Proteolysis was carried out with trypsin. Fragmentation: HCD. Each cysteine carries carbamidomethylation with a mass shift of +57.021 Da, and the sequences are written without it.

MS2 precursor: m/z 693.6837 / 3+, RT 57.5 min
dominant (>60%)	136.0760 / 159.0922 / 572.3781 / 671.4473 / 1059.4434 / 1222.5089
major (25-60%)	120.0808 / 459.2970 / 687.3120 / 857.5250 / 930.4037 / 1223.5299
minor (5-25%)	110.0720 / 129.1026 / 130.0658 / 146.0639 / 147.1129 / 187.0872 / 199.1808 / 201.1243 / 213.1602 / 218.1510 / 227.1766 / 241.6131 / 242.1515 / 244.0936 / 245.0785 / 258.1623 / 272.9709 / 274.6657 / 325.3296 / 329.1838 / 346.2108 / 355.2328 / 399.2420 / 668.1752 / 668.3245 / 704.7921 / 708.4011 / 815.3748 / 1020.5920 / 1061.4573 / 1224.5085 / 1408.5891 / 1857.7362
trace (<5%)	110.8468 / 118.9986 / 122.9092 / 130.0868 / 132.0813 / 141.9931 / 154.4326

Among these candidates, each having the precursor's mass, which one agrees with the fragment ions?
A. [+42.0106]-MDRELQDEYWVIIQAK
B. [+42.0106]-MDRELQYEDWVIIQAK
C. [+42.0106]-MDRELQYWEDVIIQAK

Chosen: A ([+42.0106]-MDRELQDEYWVIIQAK). Matching b and y ions: 15 for A, 12 for B and 10 for C.

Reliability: confident
Peak labels: 147.1129: y1, 218.1510: y2, 346.2108: y3, 459.2970: y4, 572.3781: y5, 671.4473: y6, 857.5250: y7, 1020.5920: y8, 687.3120: b5, 815.3748: b6, 930.4037: b7, 1059.4434: b8, 1222.5089: b9, 1408.5891: b10, 704.7921: b10²⁺, 129.1026: y1-H2O, 130.0868: y1-NH3, 201.1243: y2-NH3, 329.1838: y3-NH3, 146.0639: a1, 199.1808: int II-CO, 213.1602: int VI, 227.1766: int II, 242.1515: int LQ, 244.0936: int QD, 245.0785: int DE, 355.2328: int IIQ, 399.2420: int WVI, 136.0760: immonium Y, 159.0922: immonium W